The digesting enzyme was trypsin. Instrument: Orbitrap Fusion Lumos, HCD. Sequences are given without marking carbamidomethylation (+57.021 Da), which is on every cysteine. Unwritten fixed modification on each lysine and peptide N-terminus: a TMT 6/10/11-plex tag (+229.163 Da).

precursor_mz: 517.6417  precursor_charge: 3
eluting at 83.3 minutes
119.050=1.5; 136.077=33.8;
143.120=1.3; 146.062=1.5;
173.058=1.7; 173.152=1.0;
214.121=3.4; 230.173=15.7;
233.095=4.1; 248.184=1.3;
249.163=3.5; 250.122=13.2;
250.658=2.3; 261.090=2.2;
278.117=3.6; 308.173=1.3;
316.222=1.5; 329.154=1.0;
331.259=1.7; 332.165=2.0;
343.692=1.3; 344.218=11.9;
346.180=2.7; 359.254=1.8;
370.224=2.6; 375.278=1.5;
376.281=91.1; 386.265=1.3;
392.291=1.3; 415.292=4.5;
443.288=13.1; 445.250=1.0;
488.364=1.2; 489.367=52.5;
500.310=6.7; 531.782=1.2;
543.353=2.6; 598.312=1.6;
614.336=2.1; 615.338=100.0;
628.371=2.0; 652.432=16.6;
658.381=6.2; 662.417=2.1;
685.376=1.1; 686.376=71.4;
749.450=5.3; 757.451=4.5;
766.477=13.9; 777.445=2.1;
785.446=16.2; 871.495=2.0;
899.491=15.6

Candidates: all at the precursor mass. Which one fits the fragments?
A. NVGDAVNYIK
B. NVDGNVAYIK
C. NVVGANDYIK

Answer: A
Ion matches (b and y): 11 for A, 7 for B and 6 for C.

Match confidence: very strong
What each peak is: 136.08 [Y immonium]; 173.06 [GD internal]; 214.12 [VN internal]; 230.17 [cleaved tag]; 250.12 [NY-CO internal]; 278.12 [NY internal]; 316.22 [a1]; 344.22 [b1]; 359.25 [y1-NH3]; 376.28 [y1]; 415.29 [a2]; 443.29 [b2]; 489.37 [y2]; 500.31 [b3]; 598.31 [b4-NH3]; 615.34 [b4]; 652.43 [y3]; 658.38 [a5]; 686.38 [b5]; 749.45 [y4-NH3]; 757.45 [a6]; 766.48 [y4]; 785.45 [b6]; 871.50 [a7]; 899.49 [b7]